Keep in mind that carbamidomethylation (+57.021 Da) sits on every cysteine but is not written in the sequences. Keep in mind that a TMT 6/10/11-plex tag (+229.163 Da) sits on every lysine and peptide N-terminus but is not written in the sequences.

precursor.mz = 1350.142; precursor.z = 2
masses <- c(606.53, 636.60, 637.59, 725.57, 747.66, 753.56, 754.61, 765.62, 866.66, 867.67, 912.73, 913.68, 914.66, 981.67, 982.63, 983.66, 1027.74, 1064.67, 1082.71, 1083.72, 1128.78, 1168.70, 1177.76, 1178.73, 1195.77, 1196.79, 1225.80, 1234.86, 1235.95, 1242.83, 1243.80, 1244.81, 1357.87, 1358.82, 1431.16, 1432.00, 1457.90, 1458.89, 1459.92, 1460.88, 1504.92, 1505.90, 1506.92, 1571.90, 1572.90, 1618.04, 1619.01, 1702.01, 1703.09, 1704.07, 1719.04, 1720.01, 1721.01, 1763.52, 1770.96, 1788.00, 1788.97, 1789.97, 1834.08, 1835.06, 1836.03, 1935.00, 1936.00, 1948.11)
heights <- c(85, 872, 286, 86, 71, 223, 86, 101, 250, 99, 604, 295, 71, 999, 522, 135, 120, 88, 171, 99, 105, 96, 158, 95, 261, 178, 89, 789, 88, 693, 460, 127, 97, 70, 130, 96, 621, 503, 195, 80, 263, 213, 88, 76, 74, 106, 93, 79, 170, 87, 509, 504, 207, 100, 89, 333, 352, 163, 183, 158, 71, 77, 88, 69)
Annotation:
636.60	y3
765.62	y4
912.73	y5
1027.74	y6
1128.78	y7
1242.83	y8
1357.87	y9
1504.92	y10
1618.04	y11
1719.04	y12
1834.08	y13
606.53	b3
753.56	b4
866.66	b5
981.67	b6
1082.71	b7
1195.77	b8
1457.90	b10
1571.90	b11
1788.00	b13
1935.00	b14
747.66	y4-H2O
1225.80	y8-NH3
1702.01	y12-NH3
1064.67	b7-H2O
1177.76	b8-H2O
1770.96	b13-NH3
725.57	a4
637.59	y3 M+1
754.61	b4 M+1
867.67	b5 M+1
913.68	y5 M+1
982.63	b6 M+1
1083.72	b7 M+1
1196.79	b8 M+1
1243.80	y8 M+1
1358.82	y9 M+1
1458.89	b10 M+1
1505.90	y10 M+1
1572.90	b11 M+1
1619.01	y11 M+1
1720.01	y12 M+1
1788.97	b13 M+1
1835.06	y13 M+1
1936.00	b14 M+1
Best hit: N[Deamidated]CTFIDTLFDNTDFEPYK 90%
Modifications: deamidation on N1 | Elemental formula: C117[13C]8H181N23[15N]2O39S | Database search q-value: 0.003 | Residues whose order the peaks leave open: N1-T3, P16-K18

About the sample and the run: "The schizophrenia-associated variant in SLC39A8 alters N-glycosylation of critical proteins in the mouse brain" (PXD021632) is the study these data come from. Conditions of this sample: organism: Mus musculus; material: cerebral cortex; time: adult; extract: N-glycopeptides (HILIC and multi-lectin enrichment, PNGase F deglycosylated); fraction: 8. For digestion, trypsin was used. Tandem mass spectra were obtained on Orbitrap Fusion Lumos by means of CID fragmentation. Fragments were measured at unit resolution, so match them within 0.5 m/z.